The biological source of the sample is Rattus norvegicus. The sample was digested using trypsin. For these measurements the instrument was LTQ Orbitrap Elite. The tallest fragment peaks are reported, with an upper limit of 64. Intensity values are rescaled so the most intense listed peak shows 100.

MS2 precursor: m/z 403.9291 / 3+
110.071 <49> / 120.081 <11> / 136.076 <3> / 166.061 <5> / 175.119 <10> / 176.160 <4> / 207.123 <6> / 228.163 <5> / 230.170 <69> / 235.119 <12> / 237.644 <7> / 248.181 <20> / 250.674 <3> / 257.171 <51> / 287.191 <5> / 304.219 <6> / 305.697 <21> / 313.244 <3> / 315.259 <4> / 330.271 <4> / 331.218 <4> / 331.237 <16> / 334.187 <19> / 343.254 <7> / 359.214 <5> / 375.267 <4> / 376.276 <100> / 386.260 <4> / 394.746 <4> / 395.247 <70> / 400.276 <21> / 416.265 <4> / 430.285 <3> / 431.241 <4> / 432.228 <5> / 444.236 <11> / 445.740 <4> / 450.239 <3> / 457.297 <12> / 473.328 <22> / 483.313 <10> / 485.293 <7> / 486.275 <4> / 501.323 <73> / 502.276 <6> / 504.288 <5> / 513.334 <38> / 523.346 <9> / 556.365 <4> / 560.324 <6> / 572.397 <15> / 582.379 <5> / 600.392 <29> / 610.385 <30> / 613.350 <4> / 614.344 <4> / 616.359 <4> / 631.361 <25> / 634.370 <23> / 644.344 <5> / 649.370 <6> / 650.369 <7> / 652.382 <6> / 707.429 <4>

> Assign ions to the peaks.
376.276 y1
501.323 b3
230.170 tag ion
257.171 y2 2+
110.071 imm(H)
513.334 y2
610.385 y3
600.392 b4
473.328 a3
400.276 b2
305.697 y3 2+
334.187 int(VPH)
572.397 a4
235.119 int(PH)
483.313 b3-H2O
343.254 b1
207.123 int(PH-CO)
582.379 b4-H2O
315.259 a1

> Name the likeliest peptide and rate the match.
(+229.16)-LGTVPHK(+229.16)
How sure: near certain

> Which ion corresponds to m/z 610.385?
The ion y3 accounts for m/z 610.385: the last 3 residues (PHK), charge 1+.

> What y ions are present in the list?
y1, y2 and y3.